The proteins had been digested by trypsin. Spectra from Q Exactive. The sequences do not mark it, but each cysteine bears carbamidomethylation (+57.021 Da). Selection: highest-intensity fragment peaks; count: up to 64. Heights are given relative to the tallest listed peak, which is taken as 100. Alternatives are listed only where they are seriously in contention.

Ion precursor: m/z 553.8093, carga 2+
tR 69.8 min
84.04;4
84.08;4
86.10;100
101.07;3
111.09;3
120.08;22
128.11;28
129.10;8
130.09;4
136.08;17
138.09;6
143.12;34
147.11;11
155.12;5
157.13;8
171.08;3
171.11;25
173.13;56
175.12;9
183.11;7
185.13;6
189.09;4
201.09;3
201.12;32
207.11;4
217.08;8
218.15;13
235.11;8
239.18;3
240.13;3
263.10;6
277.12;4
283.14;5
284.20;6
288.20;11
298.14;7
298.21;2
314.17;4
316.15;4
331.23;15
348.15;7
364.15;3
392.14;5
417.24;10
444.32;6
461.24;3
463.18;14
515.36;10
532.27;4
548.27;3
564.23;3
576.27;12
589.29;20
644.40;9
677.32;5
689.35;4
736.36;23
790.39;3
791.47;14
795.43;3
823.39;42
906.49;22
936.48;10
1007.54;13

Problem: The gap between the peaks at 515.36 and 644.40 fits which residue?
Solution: The observed gap, 129.04, agrees with the residue mass of glutamate (E), 129.04.

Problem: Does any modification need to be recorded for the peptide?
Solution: The answer is no.

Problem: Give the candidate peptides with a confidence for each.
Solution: VTDFEALLAK - confident

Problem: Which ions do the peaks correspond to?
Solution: 147.11 is y1 | 218.15 is y2 | 331.23 is y3 | 444.32 is y4 | 515.36 is y5 | 644.40 is y6 | 791.47 is y7 | 906.49 is y8 | 1007.54 is y9 | 201.12 is b2 | 316.15 is b3 | 129.10 is y1-H2O | 130.09 is y1-NH3 | 183.11 is b2-H2O | 298.14 is b3-H2O | 173.13 is a2 | 157.13 is AL-CO internal | 185.13 is AL internal | 189.09 is TD-CO internal | 201.09 is EA internal | 217.08 is TD internal | 235.11 is DF-CO internal | 263.10 is DF internal | 277.12 is FE internal | 298.21 is ALL internal | 314.17 is EAL internal | 348.15 is FEA internal | 364.15 is TDF internal | 392.14 is DFE internal | 461.24 is FEAL internal | 463.18 is DFEA internal | 84.04 is immonium E-H2O | 84.08 is immonium K-NH3 | 86.10 is immonium L/I | 120.08 is immonium F

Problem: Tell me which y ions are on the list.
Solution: y1, y2, y3, y4, y5, y6, y7, y8 and y9.